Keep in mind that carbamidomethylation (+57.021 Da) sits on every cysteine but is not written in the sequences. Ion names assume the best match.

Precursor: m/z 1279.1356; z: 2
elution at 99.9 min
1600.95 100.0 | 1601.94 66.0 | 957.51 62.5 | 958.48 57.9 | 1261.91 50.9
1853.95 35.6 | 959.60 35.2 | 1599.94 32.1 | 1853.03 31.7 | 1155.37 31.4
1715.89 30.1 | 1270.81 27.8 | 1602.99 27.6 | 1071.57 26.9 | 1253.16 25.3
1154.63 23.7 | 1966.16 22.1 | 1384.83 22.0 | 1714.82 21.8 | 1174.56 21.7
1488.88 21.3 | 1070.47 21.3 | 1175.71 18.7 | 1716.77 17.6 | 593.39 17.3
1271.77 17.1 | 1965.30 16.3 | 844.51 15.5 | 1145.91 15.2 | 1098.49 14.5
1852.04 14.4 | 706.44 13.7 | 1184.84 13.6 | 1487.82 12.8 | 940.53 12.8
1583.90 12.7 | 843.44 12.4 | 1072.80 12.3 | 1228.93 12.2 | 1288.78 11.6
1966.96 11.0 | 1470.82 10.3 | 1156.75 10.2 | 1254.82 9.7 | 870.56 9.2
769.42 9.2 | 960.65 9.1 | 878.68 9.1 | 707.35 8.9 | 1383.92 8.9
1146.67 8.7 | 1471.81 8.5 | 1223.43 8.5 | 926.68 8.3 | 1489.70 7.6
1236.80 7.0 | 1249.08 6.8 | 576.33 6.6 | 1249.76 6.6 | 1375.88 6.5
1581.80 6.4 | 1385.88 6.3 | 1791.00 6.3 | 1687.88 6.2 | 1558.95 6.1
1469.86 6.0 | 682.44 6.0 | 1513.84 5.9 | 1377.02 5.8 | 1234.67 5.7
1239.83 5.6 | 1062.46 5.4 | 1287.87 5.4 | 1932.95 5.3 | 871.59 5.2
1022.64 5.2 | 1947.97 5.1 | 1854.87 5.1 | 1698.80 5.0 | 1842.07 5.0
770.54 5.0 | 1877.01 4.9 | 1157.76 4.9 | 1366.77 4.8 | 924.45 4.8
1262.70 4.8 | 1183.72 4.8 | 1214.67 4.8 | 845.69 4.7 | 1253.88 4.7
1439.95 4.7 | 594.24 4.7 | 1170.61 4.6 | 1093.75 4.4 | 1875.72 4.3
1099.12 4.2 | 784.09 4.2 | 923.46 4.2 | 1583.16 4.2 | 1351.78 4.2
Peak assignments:
y6: 682.44
y7 +S: 769.42
y8 +T: 870.56
y9 +S: 957.51
y10 +I: 1070.47
y11 +L: 1183.72
y13 +IS: 1383.92
y15 +SE: 1599.94
y16 +D: 1714.82
y17 +H: 1852.04
y17++: 926.68
b5: 593.39
b6 +L: 706.44
b7 +H: 843.44
b10 +DSE: 1174.56
b11 +I: 1287.87
b13 +SL: 1487.82
b14 +I: 1600.95
b15 +S: 1687.88
b15++: 844.51
b18 +TSG: 1932.95
y13-NH3: 1366.77
y15-H2O: 1581.80
y18-NH3: 1947.97
b5-NH3: 576.33
b10-H2O: 1156.75
b13-H2O: 1469.86
b13-NH3: 1470.82
b14-NH3: 1583.90
b8-H2O or y9-NH3: 940.53
b5 isotope: 594.24
y7 isotope: 770.54
y8 isotope: 871.59
b10 isotope: 1175.71
b13-NH3 isotope: 1471.81
b14 isotope: 1601.94
First choice: LHLNDLHDSEISLISTSGTFSDR
Confidence: 0.99
Alternative assignments: nothing close
Modified residues: none | Monoisotopic mass: 2556.2456 Da | Precursor mass error: +4.3 ppm | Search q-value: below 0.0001 | Species: Staphylococcus aureus | Order not fixed by the main ion series: L1-D5, S9-E10, T19-R23

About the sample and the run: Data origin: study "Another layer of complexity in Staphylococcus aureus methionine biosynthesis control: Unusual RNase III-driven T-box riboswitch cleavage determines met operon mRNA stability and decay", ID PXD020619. This one is from Staphylococcus aureus subsp. aureus str. Newman. Conditions of this sample: strain: Newman; material: cells; medium: chemically defined medium without methionine; treatment: methionine addition after methionine deprivation; dose: 10 mM methionine; time: 240 min after methionine addition; method: Orbitrap Elite, label-free. The peptides come from proteins digested with trypsin. Fragment ions were generated by CID. Fragments were measured at unit resolution, so match them within 0.5 m/z.